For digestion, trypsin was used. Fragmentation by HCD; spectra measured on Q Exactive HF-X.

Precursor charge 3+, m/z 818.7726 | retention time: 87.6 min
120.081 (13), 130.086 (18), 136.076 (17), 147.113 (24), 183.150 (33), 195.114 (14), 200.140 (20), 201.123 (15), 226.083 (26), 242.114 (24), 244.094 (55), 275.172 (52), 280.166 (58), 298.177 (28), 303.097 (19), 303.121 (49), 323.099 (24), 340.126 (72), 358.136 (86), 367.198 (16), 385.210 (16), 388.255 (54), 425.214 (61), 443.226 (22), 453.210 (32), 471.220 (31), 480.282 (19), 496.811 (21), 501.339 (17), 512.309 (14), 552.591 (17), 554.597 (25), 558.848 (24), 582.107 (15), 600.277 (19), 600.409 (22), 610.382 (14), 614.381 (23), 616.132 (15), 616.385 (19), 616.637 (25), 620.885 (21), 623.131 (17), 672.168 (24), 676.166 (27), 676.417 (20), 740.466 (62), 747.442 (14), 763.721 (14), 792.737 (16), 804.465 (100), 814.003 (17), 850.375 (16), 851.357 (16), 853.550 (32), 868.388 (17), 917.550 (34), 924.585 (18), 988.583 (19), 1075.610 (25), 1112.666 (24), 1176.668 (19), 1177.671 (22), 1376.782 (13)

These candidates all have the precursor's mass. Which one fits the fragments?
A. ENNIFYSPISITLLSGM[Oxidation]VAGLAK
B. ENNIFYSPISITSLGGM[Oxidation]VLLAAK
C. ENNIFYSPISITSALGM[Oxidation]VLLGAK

Answer: C

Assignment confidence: firm, 99%
Annotated peaks: 147.113 is y1, 275.172 is y3, 388.255 is y4, 501.339 is y5, 600.409 is y6, 747.442 is y7, 804.465 is y8, 917.550 is y9, 988.583 is y10, 1075.610 is y11, 1176.668 is y12, 1376.782 is y14, 244.094 is b2, 358.136 is b3, 471.220 is b4, 868.388 is b7, 130.086 is y1-NH3, 200.140 is y2-H2O, 201.123 is y2-NH3, 740.466 is y8-CH4SO, 853.550 is y9-CH4SO, 924.585 is y10-CH4SO, 1112.666 is y12-CH4SO, 226.083 is b2-H2O, 340.126 is b3-H2O, 453.210 is b4-H2O, 600.277 is b5-H2O, 850.375 is b7-H2O, 851.357 is b7-NH3, 443.226 is a4, 280.166 is int SPI-H2O, 298.177 is int SPI, 385.210 is int SPIS, 512.309 is int PISIT, 120.081 is immonium F, 136.076 is immonium Y, 1177.671 is y12 M+1